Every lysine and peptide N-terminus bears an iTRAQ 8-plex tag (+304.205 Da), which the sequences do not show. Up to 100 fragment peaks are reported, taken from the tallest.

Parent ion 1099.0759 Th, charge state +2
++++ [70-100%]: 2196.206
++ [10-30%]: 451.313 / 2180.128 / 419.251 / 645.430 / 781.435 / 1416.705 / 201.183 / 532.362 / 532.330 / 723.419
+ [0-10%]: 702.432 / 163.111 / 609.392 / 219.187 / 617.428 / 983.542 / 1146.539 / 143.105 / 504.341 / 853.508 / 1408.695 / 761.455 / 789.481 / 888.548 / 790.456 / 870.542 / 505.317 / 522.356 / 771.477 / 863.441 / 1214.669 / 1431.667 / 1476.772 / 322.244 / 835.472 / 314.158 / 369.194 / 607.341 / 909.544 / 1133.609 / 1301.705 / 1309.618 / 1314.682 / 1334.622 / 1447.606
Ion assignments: 451.313: y1; 522.356: y2; 609.392: y3; 781.435: y5; 1146.539: y8; 1309.618: y9; 1408.695: y10; 419.251: b1; 532.330: b2; 645.430: b3; 702.432: b4; 789.481: b5; 888.548: b6; 1214.669: b8; 1301.705: b9; 1416.705: b10; 771.477: b5-H2O; 870.542: b6-H2O; 504.341: a2; 617.428: a3
Peptide candidates:
  NLIGSVYYSDGDSAK | 0.99
Modified residues: only the fixed ones
Molecular formula: C83[13C]14H153N23[15N]2O32
Theoretical neutral mass: 2196.1524 Da
Precursor error: -6.9 ppm
Share of listed intensity explained: 40%
Bonds covered: 13 of 14
Precursor neutral mass: 2196.137 Da
Residues whose order the peaks leave open: G11-D12

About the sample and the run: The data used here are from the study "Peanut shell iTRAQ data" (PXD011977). Organism of origin: Arachis hypogaea. Sample conditions: run type: fraction series; material: shell; extract: high-pH reversed-phase peptide fraction; itraq channels: mixed treatment conditions. Cleaved with trypsin. For these measurements the instrument was TripleTOF 5600.